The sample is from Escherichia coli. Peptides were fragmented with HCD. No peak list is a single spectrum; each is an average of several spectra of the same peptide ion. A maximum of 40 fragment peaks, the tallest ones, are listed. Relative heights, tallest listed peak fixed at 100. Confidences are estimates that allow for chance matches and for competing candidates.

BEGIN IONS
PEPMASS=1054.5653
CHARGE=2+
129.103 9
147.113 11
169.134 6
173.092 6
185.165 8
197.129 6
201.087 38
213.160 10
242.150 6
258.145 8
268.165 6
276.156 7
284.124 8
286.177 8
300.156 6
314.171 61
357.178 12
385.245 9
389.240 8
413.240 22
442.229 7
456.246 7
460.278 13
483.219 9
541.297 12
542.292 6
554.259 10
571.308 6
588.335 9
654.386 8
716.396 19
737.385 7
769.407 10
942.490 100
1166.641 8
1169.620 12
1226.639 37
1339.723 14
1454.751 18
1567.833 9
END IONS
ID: AEIVQLDLGNLPEGAQALEK
Probability: 99%
PTMs: none | Chemical formula: C92H154N24O32 | Theoretical neutral mass: 2107.1161 Da | Bond coverage: 15 of 19
Fragment assignments: 147.11 -> y1; 276.16 -> y2; 389.24 -> y3; 460.28 -> y4; 588.34 -> y5; 716.40 -> y7; 942.49 -> y9; 1169.62 -> y11; 1226.64 -> y12; 1339.72 -> y13; 1454.75 -> y14; 1567.83 -> y15; 201.09 -> b2; 314.17 -> b3; 413.24 -> b4; 541.30 -> b5; 654.39 -> b6; 769.41 -> b7; 1166.64 -> b11; 129.10 -> y1-H2O; 258.15 -> y2-H2O; 571.31 -> y5-NH3; 173.09 -> a2; 286.18 -> a3; 385.25 -> a4; 185.17 -> int(IV-CO); 213.16 -> int(IV); 242.15 -> int(QL); 284.12 -> int(PEG); 357.18 -> int(QLD); 442.23 -> int(QALE); 456.25 -> int(VQLD); 483.22 -> int(PEGAQ); 554.26 -> int(PEGAQA); 542.29 -> b5 iso1